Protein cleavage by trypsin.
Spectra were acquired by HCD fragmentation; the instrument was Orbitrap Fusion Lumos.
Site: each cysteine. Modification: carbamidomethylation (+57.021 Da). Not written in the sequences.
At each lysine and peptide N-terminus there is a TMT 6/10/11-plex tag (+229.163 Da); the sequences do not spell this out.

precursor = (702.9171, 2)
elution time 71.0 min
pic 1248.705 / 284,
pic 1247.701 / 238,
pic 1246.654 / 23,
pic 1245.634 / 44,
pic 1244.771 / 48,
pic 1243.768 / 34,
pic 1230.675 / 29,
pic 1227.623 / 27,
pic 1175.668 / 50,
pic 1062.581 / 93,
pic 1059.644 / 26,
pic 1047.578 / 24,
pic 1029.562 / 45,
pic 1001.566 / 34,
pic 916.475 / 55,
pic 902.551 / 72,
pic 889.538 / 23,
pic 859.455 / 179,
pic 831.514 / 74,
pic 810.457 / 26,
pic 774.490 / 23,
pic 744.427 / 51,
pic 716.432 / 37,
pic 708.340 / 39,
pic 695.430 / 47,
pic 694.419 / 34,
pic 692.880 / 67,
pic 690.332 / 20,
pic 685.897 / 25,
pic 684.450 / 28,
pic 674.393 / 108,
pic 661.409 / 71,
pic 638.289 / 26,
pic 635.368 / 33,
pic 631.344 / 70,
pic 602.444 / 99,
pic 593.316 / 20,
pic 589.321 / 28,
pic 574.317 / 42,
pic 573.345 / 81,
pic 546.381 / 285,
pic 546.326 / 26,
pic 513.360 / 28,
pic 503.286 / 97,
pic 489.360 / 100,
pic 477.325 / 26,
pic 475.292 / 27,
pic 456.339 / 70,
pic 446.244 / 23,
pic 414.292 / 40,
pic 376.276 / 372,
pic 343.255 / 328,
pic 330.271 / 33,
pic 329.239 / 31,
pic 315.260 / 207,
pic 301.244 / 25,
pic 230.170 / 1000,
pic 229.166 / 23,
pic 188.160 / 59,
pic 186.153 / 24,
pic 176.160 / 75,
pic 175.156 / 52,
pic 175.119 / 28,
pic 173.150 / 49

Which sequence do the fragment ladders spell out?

A precursor at m/z 702.9171 with charge 2+ means a neutral mass of 1403.820 Da.

The y series goes from the C-terminus, and its starting value is water plus a proton (19.018):
y1 376.276: +357.258 = K(+229.16)
y2 489.360: +113.084 = L/I
y3 546.381: +57.021 = G
y4 661.409: +115.028 = D
y5 774.490: +113.081 = L/I
y6 831.514: +57.024 = G
y7 902.551: +71.037 = A
y8 1062.581: +160.030 = C(+57.02)
Last y ion to MH+: 342.25 = L/I with the terminal +229.16

b series | from N-terminus | start H+ (1.007):
b1 343.255: +342.248 = L/I with the terminal +229.16
b2 503.286: +160.031 = C(+57.02)
b3 574.317: +71.031 = A
b4 631.344: +57.027 = G
b5 744.427: +113.083 = L/I
b6 859.455: +115.028 = D
b7 916.475: +57.020 = G
b8 1029.562: +113.087 = L/I
What is left from the last b ion to MH+ less water: 357.25 = K(+229.16)

The peptide that matches is LCAGIDGIK, with a calculated mass of 1403.821 Da. The masses do not tell L from I, so that choice is not read from the ladders.

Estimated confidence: 0.99
What each peak is:
230.170  whole tag
376.276  y1
343.255  b1
546.381  y3
315.260  a1
859.455  b6
489.360  y2
503.286  b2
1062.581  y8
831.514  y6
902.551  y7
661.409  y4
631.344  b4
916.475  b7
744.427  b5
1029.562  b8
574.317  b3
716.432  a5
1001.566  a8
475.292  a2
546.326  a3
774.490  y5